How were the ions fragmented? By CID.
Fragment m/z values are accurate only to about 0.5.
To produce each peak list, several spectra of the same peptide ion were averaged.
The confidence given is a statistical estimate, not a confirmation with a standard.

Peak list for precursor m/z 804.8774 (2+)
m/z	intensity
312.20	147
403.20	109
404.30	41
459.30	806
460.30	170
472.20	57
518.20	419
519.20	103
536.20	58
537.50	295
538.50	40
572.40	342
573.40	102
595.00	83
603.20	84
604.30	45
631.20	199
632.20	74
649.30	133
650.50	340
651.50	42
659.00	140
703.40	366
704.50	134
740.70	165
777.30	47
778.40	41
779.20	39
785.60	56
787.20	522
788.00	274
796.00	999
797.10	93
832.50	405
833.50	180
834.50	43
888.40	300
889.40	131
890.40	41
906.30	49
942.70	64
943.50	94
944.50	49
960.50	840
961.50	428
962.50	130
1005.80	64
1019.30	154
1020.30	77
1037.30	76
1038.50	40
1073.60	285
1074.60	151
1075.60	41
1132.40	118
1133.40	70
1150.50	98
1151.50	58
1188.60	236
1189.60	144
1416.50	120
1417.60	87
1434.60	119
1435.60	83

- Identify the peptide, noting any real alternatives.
  1) EYQDIQEMIFHR [confident, 99%]

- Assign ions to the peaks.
  y2 at 312.20, b3-H2O at 403.20, y3 at 459.30, y3 isotope at 460.30, b4-H2O at 518.20, b4 at 536.20, y8++ at 537.50, y4 at 572.40, y4 isotope at 573.40, y9++ at 595.00, b5-H2O at 631.20, b5 at 649.30, y10++ at 659.00, y5 at 703.40, y5 isotope at 704.50, y11++ at 740.70, b6 at 777.30, precursor-H2O++ at 796.00, y6 at 832.50, y6 isotope at 833.50, b7-H2O at 888.40, b7 at 906.30, y7-NH3 at 943.50, y7-NH3 isotope at 944.50, y7 at 960.50, y7 isotope at 961.50, y8 at 1073.60, y8 isotope at 1074.60, b9 at 1150.50, b9 isotope at 1151.50, y9 at 1188.60, y9 isotope at 1189.60, b11 at 1434.60, b11 isotope at 1435.60